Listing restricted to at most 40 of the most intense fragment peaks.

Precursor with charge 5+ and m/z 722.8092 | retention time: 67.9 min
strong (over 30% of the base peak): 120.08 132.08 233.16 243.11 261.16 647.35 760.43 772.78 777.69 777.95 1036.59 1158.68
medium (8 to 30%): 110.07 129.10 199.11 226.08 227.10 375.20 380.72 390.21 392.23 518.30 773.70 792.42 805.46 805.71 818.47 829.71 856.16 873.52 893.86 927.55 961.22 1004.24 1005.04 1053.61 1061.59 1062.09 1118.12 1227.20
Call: FLNQPETTLLHPIIQFDRSFLLLILEKNTR
Probability: 0.99
Monoisotopic mass: 3609.0083 Da
Error: +0.4 ppm
Matched intensity: 70%
Ions assigned:
110.07: Imm-H
120.08: Imm-F
199.11: internal PE-CO
227.10: internal PE
233.16: a2+
243.11: internal NQ
261.16: b2+
375.20: b3+
380.72: y6++
390.21: y3+
518.30: y4+
647.35: y5+
760.43: y6+
772.78: y19+++
818.47: y20+++
856.16: y21+++
873.52: y7+
893.86: y22+++
927.55: y23+++
961.22: y24+++
1004.24: y25+++
1036.59: y26+++
1053.61: y17++
1158.68: y19++
1227.20: y20++

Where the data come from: Protease used: trypsin. Spectra from Q Exactive HF-X.